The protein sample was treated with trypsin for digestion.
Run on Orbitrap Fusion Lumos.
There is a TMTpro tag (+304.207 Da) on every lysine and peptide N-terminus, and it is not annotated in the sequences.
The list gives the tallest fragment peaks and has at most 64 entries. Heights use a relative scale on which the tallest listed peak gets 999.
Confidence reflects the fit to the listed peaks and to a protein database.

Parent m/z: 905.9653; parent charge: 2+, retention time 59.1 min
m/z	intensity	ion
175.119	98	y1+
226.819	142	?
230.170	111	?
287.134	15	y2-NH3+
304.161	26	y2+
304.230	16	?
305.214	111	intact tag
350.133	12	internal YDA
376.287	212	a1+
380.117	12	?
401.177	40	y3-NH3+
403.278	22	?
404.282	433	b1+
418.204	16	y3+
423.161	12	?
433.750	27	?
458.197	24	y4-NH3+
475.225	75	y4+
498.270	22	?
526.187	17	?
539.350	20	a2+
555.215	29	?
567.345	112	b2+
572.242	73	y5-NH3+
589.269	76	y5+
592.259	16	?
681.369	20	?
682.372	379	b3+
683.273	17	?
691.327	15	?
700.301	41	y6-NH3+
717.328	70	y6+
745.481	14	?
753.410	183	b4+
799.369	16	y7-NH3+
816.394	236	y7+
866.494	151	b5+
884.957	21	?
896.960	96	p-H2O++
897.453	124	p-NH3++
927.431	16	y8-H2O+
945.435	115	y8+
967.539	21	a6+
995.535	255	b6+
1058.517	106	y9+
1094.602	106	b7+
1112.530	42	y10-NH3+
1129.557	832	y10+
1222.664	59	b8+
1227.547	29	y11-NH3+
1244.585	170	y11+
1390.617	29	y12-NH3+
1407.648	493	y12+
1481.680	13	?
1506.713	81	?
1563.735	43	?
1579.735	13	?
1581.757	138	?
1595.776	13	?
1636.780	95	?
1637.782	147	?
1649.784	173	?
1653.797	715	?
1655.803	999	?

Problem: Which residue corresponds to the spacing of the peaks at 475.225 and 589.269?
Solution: The separation is 114.044, consistent with asparagine (N) at residue mass 114.043.

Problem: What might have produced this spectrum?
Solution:
  VYDALEVQNGNER [very strong]